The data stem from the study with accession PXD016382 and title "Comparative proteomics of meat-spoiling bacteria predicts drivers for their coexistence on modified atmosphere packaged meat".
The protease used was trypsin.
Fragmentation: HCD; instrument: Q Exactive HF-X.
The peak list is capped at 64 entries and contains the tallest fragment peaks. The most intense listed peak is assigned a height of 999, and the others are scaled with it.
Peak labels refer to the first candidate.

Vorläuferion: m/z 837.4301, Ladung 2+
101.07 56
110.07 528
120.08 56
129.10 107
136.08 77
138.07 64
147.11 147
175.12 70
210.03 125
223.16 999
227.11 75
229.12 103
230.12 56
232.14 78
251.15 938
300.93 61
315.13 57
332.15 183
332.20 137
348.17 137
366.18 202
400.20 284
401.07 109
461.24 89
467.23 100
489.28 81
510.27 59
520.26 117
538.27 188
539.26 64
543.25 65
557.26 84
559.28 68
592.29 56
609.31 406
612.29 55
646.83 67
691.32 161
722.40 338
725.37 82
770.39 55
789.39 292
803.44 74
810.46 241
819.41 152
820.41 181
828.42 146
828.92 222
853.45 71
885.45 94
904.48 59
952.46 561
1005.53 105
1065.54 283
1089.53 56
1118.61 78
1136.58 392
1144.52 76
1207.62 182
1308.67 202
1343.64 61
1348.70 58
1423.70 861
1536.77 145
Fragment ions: 223.16 a2 | 251.15 b2 | 1423.70 y14 | 952.46 y9 | 110.07 imm. H | 609.31 b6 | 1136.58 y11 | 722.40 b7 | 789.39 y8 | 1065.54 y10 | 828.92 prec-H2O++ iso1 | 366.18 b3 | 1308.67 y13 | 538.27 b5 | 1207.62 y12 | 828.42 prec-H2O++ | 1536.77 y15 | 348.17 b3-H2O | 520.26 b5-H2O | 229.12 internal ID | 467.23 b4 | 885.45 b8 | 489.28 y5 | 232.14 y2 | 136.08 imm. Y | 175.12 y1 | 1343.64 b13 | 510.27 a5 | 315.13 internal NEA
Best candidate: HIDTAAIYGNEASVGR - secure
Precursor error: +17.2 ppm | Bond coverage: 12 of 15 | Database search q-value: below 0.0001 | Order taken from the database: G9-E11, A12-S13